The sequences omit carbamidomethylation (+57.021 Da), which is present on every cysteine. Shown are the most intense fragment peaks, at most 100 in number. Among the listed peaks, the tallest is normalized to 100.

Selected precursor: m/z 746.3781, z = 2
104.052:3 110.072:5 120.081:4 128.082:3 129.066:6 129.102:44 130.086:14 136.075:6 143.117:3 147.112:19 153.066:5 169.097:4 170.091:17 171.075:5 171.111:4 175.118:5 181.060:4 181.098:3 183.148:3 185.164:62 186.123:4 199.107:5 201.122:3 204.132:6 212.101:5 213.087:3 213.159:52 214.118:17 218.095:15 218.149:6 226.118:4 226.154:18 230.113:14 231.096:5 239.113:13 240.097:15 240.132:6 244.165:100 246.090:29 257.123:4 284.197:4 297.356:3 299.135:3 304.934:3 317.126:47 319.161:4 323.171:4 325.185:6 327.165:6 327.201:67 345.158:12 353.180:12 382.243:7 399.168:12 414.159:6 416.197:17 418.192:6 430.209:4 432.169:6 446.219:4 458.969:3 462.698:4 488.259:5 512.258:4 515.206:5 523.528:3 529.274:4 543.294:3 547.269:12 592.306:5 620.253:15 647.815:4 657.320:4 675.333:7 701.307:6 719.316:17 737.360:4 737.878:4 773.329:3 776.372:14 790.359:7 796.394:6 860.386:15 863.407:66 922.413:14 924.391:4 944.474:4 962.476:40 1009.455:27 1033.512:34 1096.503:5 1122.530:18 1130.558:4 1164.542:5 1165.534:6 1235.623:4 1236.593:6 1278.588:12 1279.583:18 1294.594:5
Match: QQIISSQDCTIAK
Match confidence: 90%
Mods: only the fixed ones | Elemental formula: C61H106N18O23S | Theoretical neutral mass: 1490.7399 Da | Matched intensity: 17% | Taxon: Mytilus edulis | Neutral mass: 1490.742 Da
Assignments: y1-H2O at 129.102 | y1-NH3 at 130.086 | y1 at 147.112 | y2-NH3 at 201.122 | y2 at 218.149 | b2-H2O at 239.113 | b2-NH3 at 240.097 | b2 at 257.123 | b3-NH3 at 353.180 | y7(2+) at 418.192 | y5 at 592.306 | parent-H2O(2+) at 737.360 | y8 at 922.413 | y9 at 1009.455 | y10 at 1122.530 | y11 at 1235.623
Probably co-isolated: IVNMAVSTQTSDPK (2+, m/z 745.88): b2 at 213.159 | y2 at 244.165 | b3 at 327.201 | y4 at 446.219 | b5 at 529.274 | y5 at 547.269 | y7 at 776.372 | y8 at 863.407 | b9 at 944.474 | y9 at 962.476 | y10 at 1033.512 | y11 at 1164.542 | y12 at 1278.588

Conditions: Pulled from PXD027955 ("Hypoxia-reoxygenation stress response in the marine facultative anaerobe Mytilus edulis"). Sample source (organism): Mytilus edulis. Conditions of this sample: material: digestive gland mitochondria; extract: phosphoprotein enrichment; treatment: hypoxia-reoxygenation (10 min anoxia, 15 min reoxygenation). The protein sample was treated with trypsin for digestion. These spectra were measured on Q Exactive.